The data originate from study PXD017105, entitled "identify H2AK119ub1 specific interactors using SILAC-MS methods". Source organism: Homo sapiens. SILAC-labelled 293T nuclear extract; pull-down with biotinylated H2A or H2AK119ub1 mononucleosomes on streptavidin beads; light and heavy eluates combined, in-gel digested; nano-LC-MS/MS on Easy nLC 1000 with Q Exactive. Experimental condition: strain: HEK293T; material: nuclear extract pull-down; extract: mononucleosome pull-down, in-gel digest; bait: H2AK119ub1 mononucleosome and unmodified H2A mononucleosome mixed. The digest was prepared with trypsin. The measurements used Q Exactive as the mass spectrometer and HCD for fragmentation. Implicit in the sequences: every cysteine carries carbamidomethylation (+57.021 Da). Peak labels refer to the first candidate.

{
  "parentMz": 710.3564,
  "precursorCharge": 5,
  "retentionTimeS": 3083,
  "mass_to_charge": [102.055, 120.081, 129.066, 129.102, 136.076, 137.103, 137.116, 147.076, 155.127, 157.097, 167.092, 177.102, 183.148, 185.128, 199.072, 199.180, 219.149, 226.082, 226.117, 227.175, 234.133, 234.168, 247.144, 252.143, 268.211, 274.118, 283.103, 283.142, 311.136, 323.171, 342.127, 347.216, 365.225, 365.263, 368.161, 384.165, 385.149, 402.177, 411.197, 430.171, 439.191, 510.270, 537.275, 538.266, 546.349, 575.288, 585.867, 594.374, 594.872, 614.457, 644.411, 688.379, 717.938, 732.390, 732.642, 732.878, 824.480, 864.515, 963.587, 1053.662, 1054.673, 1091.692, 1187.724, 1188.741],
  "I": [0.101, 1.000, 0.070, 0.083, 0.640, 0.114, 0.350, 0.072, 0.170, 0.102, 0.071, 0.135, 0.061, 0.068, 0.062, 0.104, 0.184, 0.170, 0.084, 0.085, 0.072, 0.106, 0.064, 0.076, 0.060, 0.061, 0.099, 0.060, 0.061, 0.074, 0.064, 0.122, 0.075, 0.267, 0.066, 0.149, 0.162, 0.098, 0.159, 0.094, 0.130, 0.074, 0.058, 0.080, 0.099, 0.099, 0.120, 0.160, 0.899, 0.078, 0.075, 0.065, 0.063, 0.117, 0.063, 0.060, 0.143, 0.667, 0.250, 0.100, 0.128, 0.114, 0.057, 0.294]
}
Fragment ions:
ion	m/z
y1	155.127
y2	268.211
y3	365.263
y5	614.457
y9	1091.692
y9++	546.349
y10	1188.741
y10++	594.872
y11++	644.411
y12++	717.938
y1-H2O	137.116
y10-H2O++	585.867
b2-H2O	226.082
b3-H2O	283.103
b4-H2O	430.171
a1	102.055
FV-CO internal	219.149
PQ internal	226.117
PK[+8.0142] internal	234.168
FV internal	247.144
K[+8.0142]D internal	252.143
YF-CO internal	283.142
YF internal	311.136
PPQ internal	323.171
DEP internal	342.127
IK[+8.0142]D internal	365.225
GYF internal	368.161
PPK[+8.0142]ED internal	575.288
PPK[+8.0142]EDI internal	688.379
immonium F	120.081
immonium Y	136.076
Best candidate: ENGFSSPPQIK[+8.0142]DEPEDDGYFVPPK[+8.0142]EDIK[+8.0142]PLK[+8.0142]
Chance of being right: 90%
Molecular formula: C135[13C]24H239N29[15N]8O53 | Intensity explained: 59% | Backbone bonds with an ion: 8 of 30 | Measured neutral mass: 3546.746 Da